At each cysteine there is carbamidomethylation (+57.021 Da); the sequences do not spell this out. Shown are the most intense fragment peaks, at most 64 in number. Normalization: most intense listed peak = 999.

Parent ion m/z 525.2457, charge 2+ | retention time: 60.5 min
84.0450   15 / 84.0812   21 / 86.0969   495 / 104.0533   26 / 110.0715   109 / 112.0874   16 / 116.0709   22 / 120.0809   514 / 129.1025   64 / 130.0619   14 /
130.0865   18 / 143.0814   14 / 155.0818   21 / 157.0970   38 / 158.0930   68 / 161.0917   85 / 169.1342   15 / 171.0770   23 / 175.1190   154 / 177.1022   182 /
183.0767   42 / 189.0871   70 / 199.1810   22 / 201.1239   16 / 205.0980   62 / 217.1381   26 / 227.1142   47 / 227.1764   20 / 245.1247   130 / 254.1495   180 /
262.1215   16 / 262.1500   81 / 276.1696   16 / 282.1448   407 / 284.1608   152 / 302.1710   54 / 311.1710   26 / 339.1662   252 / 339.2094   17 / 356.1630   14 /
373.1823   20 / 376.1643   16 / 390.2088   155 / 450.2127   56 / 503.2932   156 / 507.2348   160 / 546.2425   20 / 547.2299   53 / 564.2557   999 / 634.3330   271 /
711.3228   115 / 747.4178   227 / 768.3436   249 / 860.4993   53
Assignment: [-17.0265]-QAVGFGGGMSR (99%)
PTMs: cyclisation to pyroglutamate on the N-terminus
Chemical formula: C44H68N14O14S
Theoretical neutral mass: 1048.4760 Da
Mass error: +0.8 ppm
Matched intensity: 65%
Bond coverage: 8 of 10
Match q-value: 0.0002
From protein: Uncharacterized protein (DPMN_108715, A0A9D4K9F4)
Observed mass: 1048.477 Da
Order not fixed by the main ion series: Q1-A2, G8-M9
Assignments: 175.12 = y1; 262.15 = y2; 450.21 = y4; 507.23 = y5; 564.26 = y6; 711.32 = y7; 356.16 = y7 2+; 768.34 = y8; 183.08 = b2; 282.14 = b3; 339.17 = b4; 158.09 = y1-NH3; 245.12 = y2-NH3; 376.16 = y3-NH3; 546.24 = y6-H2O; 547.23 = y6-NH3; 84.05 = a1; 155.08 = a2; 254.15 = a3; 311.17 = a4; 129.10 = int VG-CO; 157.10 = int VG; 177.10 = int GF-CO; 205.10 = int GF; 104.05 = immonium M; 112.09 = immonium R-NH3; 120.08 = immonium F

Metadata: The biological source of the sample is Dreissena polymorpha. For digestion, trypsin was used. Recorded on Q Exactive HF.